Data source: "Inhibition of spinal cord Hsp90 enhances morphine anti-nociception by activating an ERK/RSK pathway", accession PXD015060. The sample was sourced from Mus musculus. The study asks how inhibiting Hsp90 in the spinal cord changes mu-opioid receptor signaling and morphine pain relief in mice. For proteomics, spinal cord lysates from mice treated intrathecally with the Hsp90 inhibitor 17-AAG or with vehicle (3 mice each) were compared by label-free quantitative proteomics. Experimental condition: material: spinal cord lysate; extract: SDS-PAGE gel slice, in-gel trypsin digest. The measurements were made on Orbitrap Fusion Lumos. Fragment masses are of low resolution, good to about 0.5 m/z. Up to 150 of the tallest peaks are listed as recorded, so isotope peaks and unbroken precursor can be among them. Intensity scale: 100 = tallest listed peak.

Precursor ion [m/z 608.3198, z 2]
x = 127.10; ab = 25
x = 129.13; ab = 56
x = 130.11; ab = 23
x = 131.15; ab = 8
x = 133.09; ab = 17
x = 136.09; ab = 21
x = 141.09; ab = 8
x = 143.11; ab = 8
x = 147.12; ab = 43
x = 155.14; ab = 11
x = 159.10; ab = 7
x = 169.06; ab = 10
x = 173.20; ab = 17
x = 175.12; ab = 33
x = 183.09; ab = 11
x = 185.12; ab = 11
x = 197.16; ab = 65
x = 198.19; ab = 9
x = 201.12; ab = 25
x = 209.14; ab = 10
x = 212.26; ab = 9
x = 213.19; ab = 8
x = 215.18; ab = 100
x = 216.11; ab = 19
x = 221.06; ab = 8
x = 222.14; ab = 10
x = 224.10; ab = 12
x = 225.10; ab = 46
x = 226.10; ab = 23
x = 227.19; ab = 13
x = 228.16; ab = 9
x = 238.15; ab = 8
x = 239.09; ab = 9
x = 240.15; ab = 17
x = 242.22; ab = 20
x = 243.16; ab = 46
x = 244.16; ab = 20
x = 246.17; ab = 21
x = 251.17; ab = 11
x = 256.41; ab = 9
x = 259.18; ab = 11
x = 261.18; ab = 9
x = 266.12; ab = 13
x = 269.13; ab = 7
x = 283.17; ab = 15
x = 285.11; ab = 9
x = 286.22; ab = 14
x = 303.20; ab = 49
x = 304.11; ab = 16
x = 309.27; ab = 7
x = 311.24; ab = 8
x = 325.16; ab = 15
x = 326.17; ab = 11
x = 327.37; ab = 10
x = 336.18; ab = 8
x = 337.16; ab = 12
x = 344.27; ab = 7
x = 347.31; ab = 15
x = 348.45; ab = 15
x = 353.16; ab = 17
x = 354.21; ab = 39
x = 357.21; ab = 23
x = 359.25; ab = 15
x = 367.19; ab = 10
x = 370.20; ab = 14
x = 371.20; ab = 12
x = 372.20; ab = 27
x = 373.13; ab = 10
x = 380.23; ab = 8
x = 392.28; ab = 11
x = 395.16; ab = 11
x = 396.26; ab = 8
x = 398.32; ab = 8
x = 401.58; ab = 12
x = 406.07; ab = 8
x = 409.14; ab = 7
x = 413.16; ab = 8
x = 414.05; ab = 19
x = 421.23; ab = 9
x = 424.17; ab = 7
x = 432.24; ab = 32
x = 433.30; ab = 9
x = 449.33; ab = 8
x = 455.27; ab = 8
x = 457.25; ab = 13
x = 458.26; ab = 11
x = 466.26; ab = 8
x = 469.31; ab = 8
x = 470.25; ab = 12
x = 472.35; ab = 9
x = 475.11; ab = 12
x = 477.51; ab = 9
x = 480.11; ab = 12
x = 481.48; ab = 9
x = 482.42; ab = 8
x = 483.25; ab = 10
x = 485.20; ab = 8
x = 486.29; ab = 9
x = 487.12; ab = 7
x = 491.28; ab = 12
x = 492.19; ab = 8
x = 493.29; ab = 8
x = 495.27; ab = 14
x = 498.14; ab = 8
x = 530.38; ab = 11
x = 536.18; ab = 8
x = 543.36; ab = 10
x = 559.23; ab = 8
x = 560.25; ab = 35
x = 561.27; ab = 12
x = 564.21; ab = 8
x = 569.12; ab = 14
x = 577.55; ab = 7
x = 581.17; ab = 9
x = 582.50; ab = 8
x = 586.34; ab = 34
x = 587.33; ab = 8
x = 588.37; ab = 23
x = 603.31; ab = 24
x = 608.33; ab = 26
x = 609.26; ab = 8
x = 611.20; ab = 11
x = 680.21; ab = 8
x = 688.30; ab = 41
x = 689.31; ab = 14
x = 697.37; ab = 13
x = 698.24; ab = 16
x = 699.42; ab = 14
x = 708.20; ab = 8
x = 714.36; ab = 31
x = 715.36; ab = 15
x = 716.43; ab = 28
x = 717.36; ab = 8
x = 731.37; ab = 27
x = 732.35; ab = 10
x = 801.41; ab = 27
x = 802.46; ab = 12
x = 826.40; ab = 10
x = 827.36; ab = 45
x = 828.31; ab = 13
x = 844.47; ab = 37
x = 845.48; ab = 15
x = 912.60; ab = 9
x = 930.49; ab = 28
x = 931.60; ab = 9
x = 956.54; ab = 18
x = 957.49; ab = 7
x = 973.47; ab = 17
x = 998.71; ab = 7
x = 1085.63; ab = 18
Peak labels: 147.12 is y(1); 432.24 is y(3); 588.37 is y(4); 716.43 is y(5); 844.47 is y(6); 973.47 is y(7); 243.16 is b(2); 372.20 is b(3); 129.13 is y(1)-H2O; 259.18 is y(2)-NH3; 956.54 is y(7)-NH3; 225.10 is b(2)-H2O; 354.21 is b(3)-H2O; 483.25 is b(4)-NH3; 215.18 is a(2); 344.27 is a(3); 433.30 is y(3) isotope; 717.36 is y(5) isotope; 845.48 is y(6) isotope; 957.49 is y(7)-NH3 isotope
Rank 1: LEEQQRREK [about even, 55%] / ELEKQRENK(ac) [less likely, 25%] / something unlisted [less likely, 20%]
Another sequence also explains some of the peaks.
Precursor neutral mass: 1214.625 Da